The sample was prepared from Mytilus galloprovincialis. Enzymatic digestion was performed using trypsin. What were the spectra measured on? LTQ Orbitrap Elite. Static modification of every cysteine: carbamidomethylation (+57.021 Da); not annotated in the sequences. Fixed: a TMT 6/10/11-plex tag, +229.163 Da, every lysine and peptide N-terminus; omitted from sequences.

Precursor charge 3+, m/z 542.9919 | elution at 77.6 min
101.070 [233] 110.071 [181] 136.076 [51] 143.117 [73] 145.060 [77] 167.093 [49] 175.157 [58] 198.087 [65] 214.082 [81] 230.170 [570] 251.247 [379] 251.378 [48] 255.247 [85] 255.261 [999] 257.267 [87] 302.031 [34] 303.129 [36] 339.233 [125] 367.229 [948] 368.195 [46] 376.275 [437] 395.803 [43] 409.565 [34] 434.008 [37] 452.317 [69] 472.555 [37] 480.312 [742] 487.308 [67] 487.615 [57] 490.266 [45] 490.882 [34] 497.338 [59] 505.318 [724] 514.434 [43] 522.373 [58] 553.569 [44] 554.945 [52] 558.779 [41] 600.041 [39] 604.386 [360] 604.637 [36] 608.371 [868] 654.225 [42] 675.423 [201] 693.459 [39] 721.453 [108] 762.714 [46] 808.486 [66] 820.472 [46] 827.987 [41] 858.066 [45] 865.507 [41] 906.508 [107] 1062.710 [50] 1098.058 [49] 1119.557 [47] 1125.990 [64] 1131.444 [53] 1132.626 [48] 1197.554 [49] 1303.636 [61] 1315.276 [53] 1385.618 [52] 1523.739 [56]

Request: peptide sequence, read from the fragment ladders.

The precursor ion at m/z 542.9919 carries charge 3+, so its neutral mass is 1625.954 Da.

y series, C-terminal end first, starting from the mass of water plus a proton (19.018):
y1 376.275: +357.257 = K(+229.16)
y2 505.318: +129.043 = E
y3 604.386: +99.068 = V
y4 675.423: +71.037 = A
y? 906.508: +231.085 = a gap that could be A + C(+57.02)
Delta mass, final y ion to intact peptide (MH+): 720.45 = a gap of unknown composition

The b-ion series, read from the N-terminus, with a start of 1.007 (one proton):
b1 367.229: +366.222 = H with the terminal +229.16
b2 480.312: +113.083 = L/I
b3 608.371: +128.059 = Q
b4 721.453: +113.082 = L/I
b5 808.486: +87.033 = S
b6 865.507: +57.021 = G

Between the cleavages of b 865.507 and y 675.423, by the precursor mass: 87.04 = S

Matched to HIQLSGSAVEK, 1625.951 Da calc. The masses do not tell L from I, so that choice is not read from the ladders.

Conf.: firm, 99%
Identified fragments:
immonium Q: 101.070
immonium H: 110.071
internal SG: 145.060
intact tag: 230.170
internal SGSA: 303.129
a1: 339.233
b1: 367.229
y1: 376.275
a2: 452.317
b2: 480.312
y2-H2O: 487.308
y2: 505.318
y3: 604.386
b3: 608.371
y4: 675.423
a4: 693.459
b4: 721.453
b5: 808.486
b6: 865.507
y7: 906.508